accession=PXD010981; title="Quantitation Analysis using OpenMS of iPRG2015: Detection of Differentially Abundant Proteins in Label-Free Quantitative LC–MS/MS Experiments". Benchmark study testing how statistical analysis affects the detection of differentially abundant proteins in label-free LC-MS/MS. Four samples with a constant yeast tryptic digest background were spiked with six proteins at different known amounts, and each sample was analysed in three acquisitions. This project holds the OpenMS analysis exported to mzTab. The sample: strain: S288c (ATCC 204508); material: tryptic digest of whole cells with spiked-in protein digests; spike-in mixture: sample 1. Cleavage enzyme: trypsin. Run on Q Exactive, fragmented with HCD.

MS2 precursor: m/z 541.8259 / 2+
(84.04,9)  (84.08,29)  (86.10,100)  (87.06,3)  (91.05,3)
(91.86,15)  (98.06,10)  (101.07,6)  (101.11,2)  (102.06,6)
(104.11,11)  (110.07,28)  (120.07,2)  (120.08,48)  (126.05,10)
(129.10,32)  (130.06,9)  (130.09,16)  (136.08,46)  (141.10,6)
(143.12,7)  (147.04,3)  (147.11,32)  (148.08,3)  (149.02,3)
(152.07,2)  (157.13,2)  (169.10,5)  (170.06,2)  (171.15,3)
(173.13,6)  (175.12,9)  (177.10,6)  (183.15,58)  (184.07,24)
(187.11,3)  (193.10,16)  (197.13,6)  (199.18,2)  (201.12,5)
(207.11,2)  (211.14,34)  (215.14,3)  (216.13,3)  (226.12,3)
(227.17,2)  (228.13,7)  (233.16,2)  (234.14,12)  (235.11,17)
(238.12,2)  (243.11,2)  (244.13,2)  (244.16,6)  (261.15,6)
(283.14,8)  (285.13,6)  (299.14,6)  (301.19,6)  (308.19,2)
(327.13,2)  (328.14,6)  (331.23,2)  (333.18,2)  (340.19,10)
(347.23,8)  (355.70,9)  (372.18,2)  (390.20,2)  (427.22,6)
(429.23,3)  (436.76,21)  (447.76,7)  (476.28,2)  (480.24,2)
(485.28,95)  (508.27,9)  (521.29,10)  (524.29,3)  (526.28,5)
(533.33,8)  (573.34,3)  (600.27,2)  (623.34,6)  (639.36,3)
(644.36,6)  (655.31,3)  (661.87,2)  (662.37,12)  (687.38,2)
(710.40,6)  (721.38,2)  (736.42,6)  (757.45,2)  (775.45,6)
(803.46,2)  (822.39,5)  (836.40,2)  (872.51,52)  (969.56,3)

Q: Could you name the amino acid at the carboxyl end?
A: It is lysine (K).

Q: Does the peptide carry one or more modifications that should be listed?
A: Nope.

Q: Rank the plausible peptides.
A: IPPIESVLSK (confident, 99%)

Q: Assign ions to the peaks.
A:
86.10,Imm-L/I
485.28,y9 2+
183.15,a2
872.51,y8
211.14,b2
147.11,y1
129.10,y1-H2O
84.08,Imm-K-NH3
436.76,y8 2+
130.09,y1-NH3
234.14,y2
662.37,y6
340.19,int. PIE
84.04,Imm-E-H2O
533.33,y5
347.23,y3
644.36,y6-H2O
623.34,int. PPIESV
775.45,y7
173.13,int. LS-CO
736.42,b7
427.22,int. PIES
102.06,Imm-E
201.12,int. LS
526.28,int. PIESV
169.10,int. SV-H2O
429.23,int. IESV
969.56,y9
216.13,y2-H2O
187.11,int. SV
308.19,b3
476.28,y9-H2O 2+
101.11,Imm-K